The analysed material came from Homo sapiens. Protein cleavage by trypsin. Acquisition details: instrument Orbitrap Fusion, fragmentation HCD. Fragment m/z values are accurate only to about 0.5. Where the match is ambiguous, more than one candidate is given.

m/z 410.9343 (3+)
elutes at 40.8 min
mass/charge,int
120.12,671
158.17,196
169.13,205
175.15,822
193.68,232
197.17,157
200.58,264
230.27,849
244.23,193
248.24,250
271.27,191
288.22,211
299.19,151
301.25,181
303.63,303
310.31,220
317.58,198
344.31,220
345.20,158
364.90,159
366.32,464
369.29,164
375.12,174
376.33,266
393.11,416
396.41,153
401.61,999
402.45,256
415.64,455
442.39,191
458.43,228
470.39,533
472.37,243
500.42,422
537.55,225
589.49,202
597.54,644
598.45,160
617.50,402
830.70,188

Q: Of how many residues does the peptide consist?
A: 8 residues.

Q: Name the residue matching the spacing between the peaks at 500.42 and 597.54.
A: For a gap of 97.12, the match is proline (P), with residue mass 97.05.

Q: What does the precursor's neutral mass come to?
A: 1229.781 Da, where the mass equals 3 times (m/z − 1.00728).

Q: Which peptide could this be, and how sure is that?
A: [TMT6plex]-RTFPVLLR (99%)

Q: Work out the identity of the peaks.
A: {"Imm-F": 120.12, "y1-NH3": 158.17, "y1": 175.15, "b1^2": 193.68, "b2^2": 244.23, "y2-NH3": 271.27, "y2": 288.22, "y5^2": 299.19, "b4^2": 366.32, "b5^2": 415.64, "b2-NH3": 470.39, "b6^2": 472.37, "y4": 500.42, "y5": 597.54, "y5+i": 598.45, "b5": 830.70}

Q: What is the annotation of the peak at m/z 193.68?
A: m/z 193.68 corresponds to b1^2, i.e. the first residue (R), charge 2+.

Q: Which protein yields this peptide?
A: DNA-dependent protein kinase catalytic subunit (PRKDC, P78527), residues 964 to 971.

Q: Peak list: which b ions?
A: b1, b2, b4, b5 and b6.

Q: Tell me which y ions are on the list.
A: y1, y2, y4 and y5.